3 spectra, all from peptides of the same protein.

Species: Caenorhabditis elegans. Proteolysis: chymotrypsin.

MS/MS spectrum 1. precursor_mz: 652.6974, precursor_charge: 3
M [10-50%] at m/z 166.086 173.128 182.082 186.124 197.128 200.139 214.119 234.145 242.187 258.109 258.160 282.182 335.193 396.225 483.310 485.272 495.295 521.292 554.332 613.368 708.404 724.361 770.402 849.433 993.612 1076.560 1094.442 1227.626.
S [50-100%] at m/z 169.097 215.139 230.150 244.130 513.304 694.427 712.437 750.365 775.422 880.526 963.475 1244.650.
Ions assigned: 234.145 -> y2 | 335.193 -> y3 | 521.292 -> y5 | 750.365 -> y7 | 849.433 -> y8 | 963.475 -> y9 | 1076.560 -> y10 | 1244.650 -> y12 | 200.139 -> b2 | 485.272 -> b5 | 613.368 -> b6 | 712.437 -> b7 | 880.526 -> b9 | 993.612 -> b10 | 554.332 -> b11^2+ | 1227.626 -> y12-NH3 | 694.427 -> b7-H2O | 169.097 -> int. PA | 186.124 -> int. KG | 197.128 -> int. VP | 214.119 -> int. NV | 230.150 -> int. TK | 242.187 -> int. LK | 282.182 -> int. PAI | 396.225 -> int. PAIN | 495.295 -> int. PAINV
Possible peptides:
1. AKGDLKVPAINVNDSVTKS [0.99]

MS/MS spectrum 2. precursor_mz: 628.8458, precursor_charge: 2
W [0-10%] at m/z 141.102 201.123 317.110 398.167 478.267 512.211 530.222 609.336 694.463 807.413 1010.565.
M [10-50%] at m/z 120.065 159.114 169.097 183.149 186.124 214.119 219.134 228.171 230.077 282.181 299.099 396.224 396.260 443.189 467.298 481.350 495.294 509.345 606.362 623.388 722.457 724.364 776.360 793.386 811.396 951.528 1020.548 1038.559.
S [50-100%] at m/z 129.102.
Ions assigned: 120.065 -> y1 | 219.134 -> y2 | 228.171 -> b2 | 396.260 -> b4 | 509.345 -> b5 | 623.388 -> b6 | 722.457 -> b7 | 951.528 -> b9 | 1038.559 -> b10 | 201.123 -> y2-H2O | 606.362 -> b6-NH3 | 1020.548 -> b10-H2O | 481.350 -> a5 | 694.463 -> a7 | 1010.565 -> a10 | 282.181 -> int. PAI | 299.099 -> int. NDS-H2O | 317.110 -> int. NDS | 396.224 -> int. PAIN | 443.189 -> int. NVND | 495.294 -> int. PAINV | 609.336 -> int. PAINVN
Possible peptides:
1. KVPAINVNDSVT [0.99]

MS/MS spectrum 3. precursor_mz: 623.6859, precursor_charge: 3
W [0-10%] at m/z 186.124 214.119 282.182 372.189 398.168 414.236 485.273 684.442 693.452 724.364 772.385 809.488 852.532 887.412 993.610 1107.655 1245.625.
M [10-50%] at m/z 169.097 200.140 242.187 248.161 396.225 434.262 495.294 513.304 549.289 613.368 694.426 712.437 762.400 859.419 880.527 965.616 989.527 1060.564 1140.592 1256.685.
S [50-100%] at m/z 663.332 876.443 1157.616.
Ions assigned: 248.161 -> y2 | 434.262 -> y4 | 549.289 -> y5 | 663.332 -> y6 | 762.400 -> y7 | 876.443 -> y8 | 989.527 -> y9 | 1060.564 -> y10 | 1157.616 -> y11 | 1256.685 -> y12 | 200.140 -> b2 | 372.189 -> b4 | 485.273 -> b5 | 613.368 -> b6 | 712.437 -> b7 | 809.488 -> b8 | 880.527 -> b9 | 993.610 -> b10 | 1107.655 -> b11 | 859.419 -> y8-NH3 | 1140.592 -> y11-NH3 | 694.426 -> b7-H2O | 684.442 -> a7 | 852.532 -> a9 | 965.616 -> a10 | 169.097 -> int. PA | 186.124 -> int. KG | 214.119 -> int. NV | 242.187 -> int. LK | 282.182 -> int. PAI | 396.225 -> int. PAIN | 414.236 -> int. KGDL | 495.294 -> int. PAINV
Possible peptides:
1. AKGDLKVPAINVNDSVTK [0.99]

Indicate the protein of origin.
Adenosylhomocysteinase (ahcy-1, P27604).

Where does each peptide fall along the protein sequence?
AKGDLKVPAINVNDSVTK (171-188), AKGDLKVPAINVNDSVTKS (171-189), KVPAINVNDSVT (176-187).

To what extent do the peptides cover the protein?
covered=19; length=437 residues; coverage=4%